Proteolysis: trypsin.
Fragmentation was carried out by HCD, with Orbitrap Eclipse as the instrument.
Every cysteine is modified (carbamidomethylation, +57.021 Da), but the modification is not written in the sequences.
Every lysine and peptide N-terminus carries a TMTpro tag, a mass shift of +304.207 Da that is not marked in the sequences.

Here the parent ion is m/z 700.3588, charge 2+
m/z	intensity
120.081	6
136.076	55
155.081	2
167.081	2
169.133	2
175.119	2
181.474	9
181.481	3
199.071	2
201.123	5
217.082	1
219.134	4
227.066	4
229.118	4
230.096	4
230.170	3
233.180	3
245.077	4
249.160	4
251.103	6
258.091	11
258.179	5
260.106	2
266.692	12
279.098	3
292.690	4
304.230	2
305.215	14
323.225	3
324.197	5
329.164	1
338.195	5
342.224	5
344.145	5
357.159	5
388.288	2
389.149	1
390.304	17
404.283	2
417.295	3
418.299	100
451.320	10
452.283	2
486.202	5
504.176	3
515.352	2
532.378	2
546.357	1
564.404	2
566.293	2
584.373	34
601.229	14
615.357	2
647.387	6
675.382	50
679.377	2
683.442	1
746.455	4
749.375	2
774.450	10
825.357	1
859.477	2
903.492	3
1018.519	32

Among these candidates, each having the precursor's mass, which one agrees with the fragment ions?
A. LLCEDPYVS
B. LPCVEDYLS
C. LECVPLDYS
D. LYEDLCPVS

B

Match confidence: 0.99
Matched peaks: imm Y = 136.076, y2-H2O = 201.123, internal ED-CO = 217.082, y2 = 219.134, internal ED-H2O = 227.066, internal VE = 229.118, internal PC-CO = 230.096, internal ED = 245.077, internal DY-CO = 251.103, internal PC = 258.091, internal CV = 260.106, internal DY = 279.098, whole tag = 305.215, internal VED = 344.145, internal PCV = 357.159, internal CVE = 389.149, a1 = 390.304, b1 = 418.299, internal PCVE = 486.202, internal CVED = 504.176, b2 = 515.352, internal PCVED = 601.229, a3 = 647.387, b3 = 675.382, a4 = 746.455, b4 = 774.450, b5 = 903.492, b6 = 1018.519